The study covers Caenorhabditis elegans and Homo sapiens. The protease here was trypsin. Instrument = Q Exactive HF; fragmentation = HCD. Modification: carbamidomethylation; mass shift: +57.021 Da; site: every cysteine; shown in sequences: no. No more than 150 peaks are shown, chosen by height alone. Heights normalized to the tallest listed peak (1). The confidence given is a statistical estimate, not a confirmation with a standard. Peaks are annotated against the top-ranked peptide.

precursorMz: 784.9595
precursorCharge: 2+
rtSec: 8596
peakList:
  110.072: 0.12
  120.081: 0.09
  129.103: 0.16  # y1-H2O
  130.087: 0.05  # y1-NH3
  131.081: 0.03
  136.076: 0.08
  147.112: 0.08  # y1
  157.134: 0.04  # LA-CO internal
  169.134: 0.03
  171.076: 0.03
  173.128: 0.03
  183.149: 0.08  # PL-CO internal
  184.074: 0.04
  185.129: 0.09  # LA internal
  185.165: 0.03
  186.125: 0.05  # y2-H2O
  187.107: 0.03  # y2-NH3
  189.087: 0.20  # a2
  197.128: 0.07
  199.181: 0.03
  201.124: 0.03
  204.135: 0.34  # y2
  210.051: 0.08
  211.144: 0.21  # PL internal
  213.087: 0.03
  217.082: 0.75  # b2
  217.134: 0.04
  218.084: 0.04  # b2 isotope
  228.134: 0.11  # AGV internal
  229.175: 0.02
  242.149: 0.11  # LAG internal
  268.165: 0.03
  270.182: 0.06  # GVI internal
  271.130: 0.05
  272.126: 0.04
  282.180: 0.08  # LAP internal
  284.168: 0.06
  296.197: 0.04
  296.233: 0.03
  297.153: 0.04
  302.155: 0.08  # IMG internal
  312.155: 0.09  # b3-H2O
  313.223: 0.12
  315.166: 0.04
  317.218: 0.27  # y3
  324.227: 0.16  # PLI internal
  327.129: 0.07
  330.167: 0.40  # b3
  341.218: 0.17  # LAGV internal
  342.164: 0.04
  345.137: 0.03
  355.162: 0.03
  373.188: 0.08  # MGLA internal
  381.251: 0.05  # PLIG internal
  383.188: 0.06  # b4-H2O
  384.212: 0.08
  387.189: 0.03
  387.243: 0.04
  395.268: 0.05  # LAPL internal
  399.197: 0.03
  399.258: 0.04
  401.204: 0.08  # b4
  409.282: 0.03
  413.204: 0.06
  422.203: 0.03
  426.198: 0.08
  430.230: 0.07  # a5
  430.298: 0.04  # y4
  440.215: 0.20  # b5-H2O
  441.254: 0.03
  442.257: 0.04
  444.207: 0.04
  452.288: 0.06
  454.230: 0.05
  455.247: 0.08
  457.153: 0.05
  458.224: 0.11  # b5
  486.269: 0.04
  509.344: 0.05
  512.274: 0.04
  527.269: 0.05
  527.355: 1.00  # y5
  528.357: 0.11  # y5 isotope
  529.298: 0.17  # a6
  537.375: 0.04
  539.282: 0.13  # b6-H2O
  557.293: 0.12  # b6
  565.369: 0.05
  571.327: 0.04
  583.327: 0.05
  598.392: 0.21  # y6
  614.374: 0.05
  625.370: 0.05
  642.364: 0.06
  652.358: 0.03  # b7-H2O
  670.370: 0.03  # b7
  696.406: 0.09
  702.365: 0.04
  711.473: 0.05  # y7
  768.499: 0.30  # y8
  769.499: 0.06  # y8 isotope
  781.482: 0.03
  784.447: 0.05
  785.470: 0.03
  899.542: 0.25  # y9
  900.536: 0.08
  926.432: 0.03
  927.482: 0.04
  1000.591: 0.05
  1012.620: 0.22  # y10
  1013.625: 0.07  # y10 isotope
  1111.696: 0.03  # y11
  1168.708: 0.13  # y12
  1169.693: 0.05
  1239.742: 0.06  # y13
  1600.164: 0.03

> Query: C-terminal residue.
Lysine [K].

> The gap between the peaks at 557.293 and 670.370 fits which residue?
The interval measures 113.077 and matches leucine or isoleucine (L/I), residue mass 113.084.

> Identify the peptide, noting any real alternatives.
SELAGVIMGLAPLIGK [very high]

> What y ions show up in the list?
y1, y2, y3, y4, y5, y6, y7, y8, y9, y10, y11, y12 and y13.

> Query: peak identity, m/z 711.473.
The ion at m/z 711.473 is y7, corresponding to the last 7 residues (LAPLIGK), charge 1+.